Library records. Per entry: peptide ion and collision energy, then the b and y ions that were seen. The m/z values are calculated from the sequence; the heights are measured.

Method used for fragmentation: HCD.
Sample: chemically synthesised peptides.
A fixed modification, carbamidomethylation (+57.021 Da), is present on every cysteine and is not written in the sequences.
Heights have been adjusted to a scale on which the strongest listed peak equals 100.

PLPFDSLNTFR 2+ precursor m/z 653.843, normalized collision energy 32
175.119/3.0 (y1)
211.144/18.0 (b2)
322.187/2.0 (y2)
423.235/3.0 (y3)
537.278/9.0 (y4)
548.775/65.0 (y9^2+)
605.317/5.0 (y10^2+)
650.362/6.0 (y5)
737.394/28.0 (y6)
852.421/46.0 (y7)
999.489/37.0 (y8)
1096.542/100.0 (y9)
1209.626/3.0 (y10)

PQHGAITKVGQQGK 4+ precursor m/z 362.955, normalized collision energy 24
147.113/8.0 (y1)
182.092/47.0 (b3^2+)
204.134/12.0 (y2)
210.603/36.0 (b4^2+)
226.119/8.0 (b2)
246.122/36.0 (b5^2+)
278.492/2.0 (b8^3+)
302.664/10.0 (b6^2+)
308.674/10.0 (y6^2+)
311.515/16.0 (b9^3+)
320.194/12.0 (y9^3+)
330.522/4.0 (b10^3+)
332.193/13.0 (y3)
343.873/2.0 (y10^3+)
353.188/7.0 (b7^2+)
372.722/23.0 (y7^2+)
408.567/9.0 (y12^3+)
415.895/4.0 (b12^3+)
417.235/10.0 (b8^2+)
420.199/15.0 (b4)
423.246/99.0 (y8^2+)
434.902/4.0 (b13^3+)
451.253/8.0 (y13^3+)
460.251/6.0 (y4)
466.769/2.0 (b9^2+)
479.788/69.0 (y9^2+)
491.236/60.0 (b5)
495.280/2.0 (b10^2+)
515.306/16.0 (y10^2+)
517.273/100.0 (y5)
543.817/26.0 (y11^2+)
559.309/9.0 (b11^2+)
604.320/18.0 (b6)
612.346/2.0 (y12^2+)
616.341/63.0 (y6)
705.368/9.0 (b7)
744.436/13.0 (y7)
845.484/11.0 (y8)

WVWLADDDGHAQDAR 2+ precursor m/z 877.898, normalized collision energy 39
175.119/34.0 (y1)
246.156/100.0 (y2)
286.155/51.0 (b2)
361.183/11.0 (y3)
472.234/14.0 (b3)
489.242/7.0 (y4)
560.279/16.0 (y5)
754.359/65.0 (y7)
869.386/26.0 (y8)
984.413/21.0 (y9)
1099.440/16.0 (y10)
1170.477/48.0 (y11)
1283.561/18.0 (y12)
1469.640/13.0 (y13)

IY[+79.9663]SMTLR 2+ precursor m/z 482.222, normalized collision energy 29
175.119/10.0 (y1)
288.203/5.0 (y2)
357.121/30.0 (b2)
389.251/11.0 (y3)
444.153/7.0 (b3)
520.291/10.0 (y4)
575.194/1.0 (b4)
607.323/100.0 (y5)
676.241/1.0 (b5)
850.353/100.0 (y6)

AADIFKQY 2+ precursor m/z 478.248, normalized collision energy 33
143.081/85.0 (b2)
182.081/36.0 (y1)
258.108/100.0 (b3)
310.140/40.0 (y2)
349.697/1.0 (y5^2+)
371.193/7.0 (b4)
438.235/48.0 (y3)
518.261/2.0 (b5)
585.303/52.0 (y4)
698.387/13.0 (y5)
774.414/9.0 (b7)
813.414/20.0 (y6)
884.451/6.0 (y7)

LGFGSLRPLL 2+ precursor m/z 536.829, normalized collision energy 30
132.102/6.0 (y1)
171.113/19.0 (b2)
245.186/1.0 (y2)
318.181/5.0 (b3)
342.239/11.0 (y3)
375.203/2.0 (b4)
414.740/2.0 (b8^2+)
451.777/18.0 (y8^2+)
471.282/7.0 (b9^2+)
498.340/14.0 (y4)
611.424/17.0 (y5)
698.456/31.0 (y6)
731.420/13.0 (b7)
755.477/100.0 (y7)
828.473/3.0 (b8)
902.546/29.0 (y8)
941.557/5.0 (b9)
959.567/65.0 (y9)

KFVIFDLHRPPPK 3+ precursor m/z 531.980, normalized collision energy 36
147.113/21.1 (y1)
244.166/36.8 (y2)
276.171/12.3 (b2)
341.218/59.7 (y3)
366.219/21.1 (y6^2+)
375.239/10.5 (b3)
422.761/35.1 (y7^2+)
438.271/100.0 (y4)
480.275/8.8 (y8^2+)
488.323/10.5 (b4)
500.784/3.5 (b8^2+)
553.809/33.3 (y9^2+)
578.835/5.3 (b9^2+)
594.372/54.4 (y5)
610.351/33.3 (y10^2+)
659.885/15.8 (y11^2+)
724.414/3.5 (b12^2+)
731.431/54.4 (y6)
733.419/19.3 (y12^2+)
750.419/12.3 (b6)
844.515/38.6 (y7)
959.542/40.4 (y8)
1106.611/47.4 (y9)
1219.695/19.3 (y10)

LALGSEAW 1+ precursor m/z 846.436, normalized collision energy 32
185.128/100.0 (b2)
205.097/85.0 (y1)
276.134/88.0 (y2)
298.213/26.0 (b3)
355.234/31.0 (b4)
442.266/12.0 (b5)
571.309/34.0 (b6)
642.346/45.0 (b7)
662.314/35.0 (y6)

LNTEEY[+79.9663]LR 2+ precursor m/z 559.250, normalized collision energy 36
175.119/40.0 (y1)
228.134/39.0 (b2)
288.203/15.0 (y2)
329.182/4.0 (b3)
531.233/41.0 (y3)
660.275/86.0 (y4)
789.318/21.0 (y5)
890.366/100.0 (y6)
1004.408/28.0 (y7)

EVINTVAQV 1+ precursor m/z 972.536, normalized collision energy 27
229.118/17.5 (b2)
246.145/17.5 (y2)
317.182/17.5 (y3)
342.202/14.0 (b3)
416.250/8.8 (y4)
456.245/26.3 (b4)
517.298/14.0 (y5)
557.293/100.0 (b5)
631.341/24.6 (y6)
656.361/89.5 (b6)
727.398/63.1 (b7)
744.425/28.1 (y7)
855.457/35.1 (b8)